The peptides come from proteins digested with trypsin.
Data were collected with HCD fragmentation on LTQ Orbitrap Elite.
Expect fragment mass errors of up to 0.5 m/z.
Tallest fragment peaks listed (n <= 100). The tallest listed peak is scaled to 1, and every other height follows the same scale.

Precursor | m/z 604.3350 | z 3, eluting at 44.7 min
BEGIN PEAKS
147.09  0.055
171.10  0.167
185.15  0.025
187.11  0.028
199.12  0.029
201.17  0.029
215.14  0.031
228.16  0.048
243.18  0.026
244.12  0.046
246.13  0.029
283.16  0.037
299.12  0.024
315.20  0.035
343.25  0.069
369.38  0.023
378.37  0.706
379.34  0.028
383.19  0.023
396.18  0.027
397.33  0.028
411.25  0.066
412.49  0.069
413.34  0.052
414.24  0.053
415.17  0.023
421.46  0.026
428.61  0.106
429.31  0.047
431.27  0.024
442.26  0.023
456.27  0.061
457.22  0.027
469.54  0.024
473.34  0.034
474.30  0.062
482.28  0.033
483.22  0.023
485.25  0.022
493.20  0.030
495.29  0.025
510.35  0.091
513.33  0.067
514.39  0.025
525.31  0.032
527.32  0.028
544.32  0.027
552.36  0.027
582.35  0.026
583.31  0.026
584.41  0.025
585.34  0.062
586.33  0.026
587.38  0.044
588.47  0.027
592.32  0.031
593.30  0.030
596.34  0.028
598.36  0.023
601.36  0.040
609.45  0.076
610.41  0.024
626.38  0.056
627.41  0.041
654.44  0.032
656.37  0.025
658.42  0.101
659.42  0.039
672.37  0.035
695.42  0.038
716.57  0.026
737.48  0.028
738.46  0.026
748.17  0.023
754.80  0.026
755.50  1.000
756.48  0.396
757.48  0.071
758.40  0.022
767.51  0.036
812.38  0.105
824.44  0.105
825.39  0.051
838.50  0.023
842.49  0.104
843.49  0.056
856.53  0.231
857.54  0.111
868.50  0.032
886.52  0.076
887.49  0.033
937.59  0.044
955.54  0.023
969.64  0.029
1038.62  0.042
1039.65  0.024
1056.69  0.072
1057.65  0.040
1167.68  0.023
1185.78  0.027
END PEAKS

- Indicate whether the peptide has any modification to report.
  No, none to report.

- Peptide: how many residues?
  18 residues.

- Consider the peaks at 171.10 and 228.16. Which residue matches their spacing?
  A difference of 57.06 is observed; it matches glycine (G), residue mass 57.02.

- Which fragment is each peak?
  147.09 = y1 +K; 473.34 = y4 +QVV; 601.36 = y5 +Q; 658.42 = y6 +G; 755.50 = y7 +P; 856.53 = y8 +T; 969.64 = y9 +L; 1185.78 = y11 +ES; 171.10 = b2 +AV; 228.16 = b3 +G; 414.24 = b5 +AD; 513.33 = b6 +V; 626.38 = b7 +L; 842.49 = b9 +ES; 955.54 = b10 +L; 838.50 = y8-H2O; 495.29 = b6-H2O; 378.37 = y7++ or b8++; 812.38 = y16-H2O++ or y16-NH3++; 514.39 = b6 isotope; 659.42 = y6 isotope; 756.48 = y7 isotope; 843.49 = b9 isotope; 857.54 = y8 isotope

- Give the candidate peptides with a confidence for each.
  AVGADVLESLTPGQQVVK, secure